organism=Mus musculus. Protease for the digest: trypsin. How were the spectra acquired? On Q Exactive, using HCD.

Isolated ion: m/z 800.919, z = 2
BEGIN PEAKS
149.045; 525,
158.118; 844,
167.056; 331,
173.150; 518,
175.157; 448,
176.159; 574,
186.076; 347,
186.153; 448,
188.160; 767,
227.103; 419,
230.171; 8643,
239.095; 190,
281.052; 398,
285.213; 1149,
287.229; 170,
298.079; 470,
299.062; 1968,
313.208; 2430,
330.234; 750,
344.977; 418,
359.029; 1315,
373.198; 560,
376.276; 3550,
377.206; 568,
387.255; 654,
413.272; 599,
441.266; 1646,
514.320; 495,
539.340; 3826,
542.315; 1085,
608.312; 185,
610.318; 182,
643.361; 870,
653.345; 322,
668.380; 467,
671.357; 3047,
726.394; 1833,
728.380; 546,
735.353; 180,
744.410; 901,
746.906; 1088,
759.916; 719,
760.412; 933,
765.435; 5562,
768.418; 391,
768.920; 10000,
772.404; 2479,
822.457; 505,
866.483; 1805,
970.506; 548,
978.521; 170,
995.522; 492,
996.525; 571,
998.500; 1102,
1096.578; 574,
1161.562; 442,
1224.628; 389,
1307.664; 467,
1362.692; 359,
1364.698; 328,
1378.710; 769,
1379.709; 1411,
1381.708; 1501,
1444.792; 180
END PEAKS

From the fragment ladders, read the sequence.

In neutral form, the 2+ precursor at m/z 800.919 has a mass of 1599.823 Da.

y fragments, read from the C-terminus, starting with one water and one proton (19.018):
y1 376.276: +357.258 = K(+229.16)
y2 539.340: +163.064 = Y
y3 668.380: +129.040 = E
y4 765.435: +97.055 = P
y5 866.483: +101.048 = T
y6 995.522: +129.039 = E
y7 1096.578: +101.056 = T
y8 1224.628: +128.050 = Q
From the last y ion to the whole peptide (MH+): 376.20 = M(+15.99) with the terminal +229.16

We read the b series from the N-terminus, starting from a proton (1.007):
b1 377.206: +376.199 = M(+15.99) with the terminal +229.16
b? 735.353: +358.147 = a stretch that the mass alone does not identify

The peptide [TMT6plex]-M[Oxidation]QTETPEYK[TMT6plex] is the match, with a theoretical mass of 1599.822 Da.

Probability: 0.99
Fragment assignments: 768.92 is p-CH4SO²⁺, 230.17 is tag ion, 765.44 is y(4), 539.34 is y(2), 376.28 is y(1), 671.36 is b(4)-CH4SO, 772.40 is b(5)-CH4SO, 866.48 is y(5), 441.27 is b(2)-CH4SO, 998.50 is b(7)-CH4SO, 542.32 is b(3)-CH4SO, 1096.58 is y(7), 996.53 is y(6) M+1, 377.21 is b(1), 995.52 is y(6), 668.38 is y(3), 1161.56 is b(8)-CH4SO, 1224.63 is y(8), 735.35 is b(4)